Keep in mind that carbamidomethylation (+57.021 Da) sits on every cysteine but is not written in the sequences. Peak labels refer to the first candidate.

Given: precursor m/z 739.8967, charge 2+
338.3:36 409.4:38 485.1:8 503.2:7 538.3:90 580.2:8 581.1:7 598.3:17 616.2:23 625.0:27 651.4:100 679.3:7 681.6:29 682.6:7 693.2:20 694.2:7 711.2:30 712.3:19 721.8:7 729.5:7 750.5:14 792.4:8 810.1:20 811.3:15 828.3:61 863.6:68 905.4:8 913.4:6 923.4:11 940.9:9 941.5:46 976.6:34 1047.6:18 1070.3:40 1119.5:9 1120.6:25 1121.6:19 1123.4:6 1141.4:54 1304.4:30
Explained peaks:
ion	m/z
y2	338.3
y3	409.4
b5-H2O	485.1
b5	503.2
y4	538.3
b6-H2O	598.3
b6	616.2
y5	651.4
b7	729.5
y6	750.5
b8	828.3
y7	863.6
b9-H2O	923.4
b9	941.5
y8	976.6
y9	1047.6
b10	1070.3
b11-H2O	1123.4
b11	1141.4
Leading candidate: STNEALLVIEAYR (99%)
Modifications: none | Backbone bonds with an ion: 8 of 12 | Observed mass: 1477.779 Da | Order not shown by the fragments: S1-E4, Y12-R13

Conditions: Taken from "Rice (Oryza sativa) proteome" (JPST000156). The sample analysed here came from Oryza sativa. Recorded for this sample: material: undifferentiated cultured cells; extract: tryptic digest. The proteins underwent trypsin digestion. For these measurements the instrument was LTQ Orbitrap. Expect fragment mass errors of up to 0.5 m/z.